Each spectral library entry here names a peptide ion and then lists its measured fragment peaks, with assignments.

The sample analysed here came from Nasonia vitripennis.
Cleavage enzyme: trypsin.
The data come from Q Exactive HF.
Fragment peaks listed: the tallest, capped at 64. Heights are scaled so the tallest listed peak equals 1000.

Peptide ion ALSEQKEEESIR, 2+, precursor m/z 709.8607
> 107.711 90
> 129.102 187
> 157.133 687 a2
> 175.118 386 y1
> 185.128 507 b2
> 217.081 167 SE internal
> 240.132 104
> 302.459 159
> 345.137 121 SEQ internal
> 375.231 435 y3
> 383.191 109 b4-H2O
> 463.184 92
> 500.754 156 y8-H2O^2
> 501.248 146 y8-NH3^2
> 504.269 149 y4
> 565.274 179 y9-H2O^2
> 617.797 874 y10^2
> 633.314 306 y5
> 674.336 326 y11^2
> 700.854 164 p-H2O^2
> 701.845 103
> 762.362 1000 y6
> 890.452 517 y7
> 1018.512 410 y8
> 1147.522 257
> 1234.574 600 y10
Confidence: 99%